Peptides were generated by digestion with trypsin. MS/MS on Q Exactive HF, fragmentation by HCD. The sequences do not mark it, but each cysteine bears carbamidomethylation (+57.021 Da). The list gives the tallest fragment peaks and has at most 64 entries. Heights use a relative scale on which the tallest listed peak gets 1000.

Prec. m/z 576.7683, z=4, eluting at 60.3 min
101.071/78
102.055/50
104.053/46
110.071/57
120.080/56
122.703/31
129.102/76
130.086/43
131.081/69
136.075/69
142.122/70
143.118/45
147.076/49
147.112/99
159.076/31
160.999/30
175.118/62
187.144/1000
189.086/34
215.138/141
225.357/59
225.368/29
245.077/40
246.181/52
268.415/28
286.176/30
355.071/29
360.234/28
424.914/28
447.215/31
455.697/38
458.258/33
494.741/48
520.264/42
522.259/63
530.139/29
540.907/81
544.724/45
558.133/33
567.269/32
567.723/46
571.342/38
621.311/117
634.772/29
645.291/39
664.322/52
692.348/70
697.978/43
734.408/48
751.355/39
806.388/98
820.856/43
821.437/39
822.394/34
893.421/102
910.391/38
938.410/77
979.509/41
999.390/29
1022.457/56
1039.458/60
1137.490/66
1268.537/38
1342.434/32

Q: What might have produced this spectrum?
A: TIASPGHGIMAMDESNATCGKR
Certainty: 99%
Could also be: none found

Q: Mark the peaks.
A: Imm-E = 102.055, Imm-M = 104.053, Imm-H = 110.071, internal-AS-28 = 131.081, internal-AS = 159.076, y1 = 175.118, a2 = 187.144, b2 = 215.138, internal-DE = 245.077, b3 = 286.176, y3 = 360.234, y8(2+) = 447.215, y4 = 520.264, y5 = 621.311, y11(2+) = 634.772, y6 = 692.348, y7 = 806.388, y15(2+) = 820.856, y8 = 893.421, y9 = 1022.457, y10 = 1137.490, y11 = 1268.537

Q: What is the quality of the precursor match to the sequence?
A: Calculated m/z 576.7687 implies an error of -0.7 ppm.

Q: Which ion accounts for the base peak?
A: m/z: 187.144 | Ion: a2 | Description: the first 2 residues (TI), charge 1+, minus CO

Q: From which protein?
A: Fructose-bisphosphate aldolase 1, chloroplastic (FBA1, Q9SJU4, Arabidopsis thaliana), residues 62 to 83; the same sequence is also encoded elsewhere (other genes: 1).